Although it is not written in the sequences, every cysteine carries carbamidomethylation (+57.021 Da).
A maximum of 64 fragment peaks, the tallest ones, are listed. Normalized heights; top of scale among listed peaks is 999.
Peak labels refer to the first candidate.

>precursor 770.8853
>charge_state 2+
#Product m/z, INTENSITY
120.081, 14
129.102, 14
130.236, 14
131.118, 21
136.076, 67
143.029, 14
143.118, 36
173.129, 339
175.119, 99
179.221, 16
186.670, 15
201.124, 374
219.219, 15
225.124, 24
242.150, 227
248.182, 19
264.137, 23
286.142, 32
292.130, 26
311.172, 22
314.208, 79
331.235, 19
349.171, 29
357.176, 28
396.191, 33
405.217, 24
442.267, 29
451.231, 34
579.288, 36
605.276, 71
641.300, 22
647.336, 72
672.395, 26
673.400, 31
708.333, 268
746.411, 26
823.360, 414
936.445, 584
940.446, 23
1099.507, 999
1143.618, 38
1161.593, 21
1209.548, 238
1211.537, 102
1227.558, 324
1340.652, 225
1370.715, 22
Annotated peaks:
m/z 175.119: y1
m/z 451.231: y3
m/z 579.288: y4
m/z 708.333: y5
m/z 823.360: y6
m/z 936.445: y7
m/z 1099.507: y8
m/z 1227.558: y9
m/z 1340.652: y10
m/z 201.124: b2
m/z 314.208: b3
m/z 442.267: b4
m/z 1209.548: y9-H2O
m/z 605.276: y9-H2O^2
m/z 173.129: a2
m/z 242.150: internal-IQ
m/z 264.137: internal-QY-CO
m/z 292.130: internal-QY
m/z 405.217: internal-IQY
m/z 120.081: immonium F
m/z 136.076: immonium Y
ID: SIIQYIDEQFER (0.99)
Elemental formula: C69H105N17O23 | Calculated mass: 1539.7569 Da | Precursor error: -0.6 ppm | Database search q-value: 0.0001 | Measured neutral mass: 1539.756 Da | Residues the ladder does not order: S1-I2, F10-E11

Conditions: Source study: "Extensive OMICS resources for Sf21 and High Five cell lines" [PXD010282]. The study's record names Spodoptera frugiperda and Trichoplusia ni. Sample details: strain: High Five; material: cells; extract: tryptic peptides, high pH reversed-phase prefractionated; method: MaxQuant Andromeda peak list, HCD FTMS. The digest was prepared with trypsin. The software merged each recognised isotope cluster into one peak at charge 1.